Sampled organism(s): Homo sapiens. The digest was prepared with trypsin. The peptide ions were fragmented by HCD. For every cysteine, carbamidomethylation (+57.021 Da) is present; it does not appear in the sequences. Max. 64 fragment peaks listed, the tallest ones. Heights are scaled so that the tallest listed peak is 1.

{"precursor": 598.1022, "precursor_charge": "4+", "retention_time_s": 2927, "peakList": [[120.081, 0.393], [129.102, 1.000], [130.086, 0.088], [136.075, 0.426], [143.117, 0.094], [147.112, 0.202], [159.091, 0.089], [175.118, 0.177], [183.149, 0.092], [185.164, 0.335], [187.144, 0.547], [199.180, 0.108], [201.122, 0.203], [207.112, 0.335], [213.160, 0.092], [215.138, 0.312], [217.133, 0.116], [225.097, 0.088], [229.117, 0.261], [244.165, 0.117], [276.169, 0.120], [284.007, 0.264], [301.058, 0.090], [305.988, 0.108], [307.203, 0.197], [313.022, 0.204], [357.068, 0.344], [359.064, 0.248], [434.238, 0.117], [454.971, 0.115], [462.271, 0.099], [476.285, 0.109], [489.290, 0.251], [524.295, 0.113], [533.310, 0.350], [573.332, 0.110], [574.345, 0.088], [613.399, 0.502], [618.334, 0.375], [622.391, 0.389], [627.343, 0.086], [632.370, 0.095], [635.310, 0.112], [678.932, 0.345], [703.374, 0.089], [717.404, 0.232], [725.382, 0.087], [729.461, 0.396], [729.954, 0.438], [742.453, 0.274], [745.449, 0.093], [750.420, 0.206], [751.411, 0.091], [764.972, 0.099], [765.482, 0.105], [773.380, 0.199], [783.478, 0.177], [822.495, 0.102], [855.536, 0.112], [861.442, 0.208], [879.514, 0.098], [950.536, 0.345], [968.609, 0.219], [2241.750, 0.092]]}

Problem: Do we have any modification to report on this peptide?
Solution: Negative.

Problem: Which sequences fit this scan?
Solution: AYKAVVNDATIFKLELPLKQK - confident, 99%

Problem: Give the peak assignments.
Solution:
m/z 120.081: imm F
m/z 129.102: y1-H2O+
m/z 130.086: y1-NH3+
m/z 136.075: imm Y
m/z 147.112: y1+
m/z 207.112: a2+
m/z 307.203: y5++
m/z 434.238: b4+
m/z 462.271: internal-YKAV
m/z 533.310: b5+
m/z 613.399: y5+
m/z 622.391: y10++
m/z 632.370: b6+
m/z 678.932: y11++
m/z 729.461: y12++
m/z 764.972: y13++
m/z 822.495: y14++
m/z 855.536: y7+
m/z 861.442: b8+
m/z 879.514: y15++
m/z 968.609: y8+

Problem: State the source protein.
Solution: Cullin-5 (CUL5, Q93034), residues 372 to 392.

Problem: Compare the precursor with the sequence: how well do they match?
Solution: Theoretical m/z 598.1018; mass error +0.7 ppm.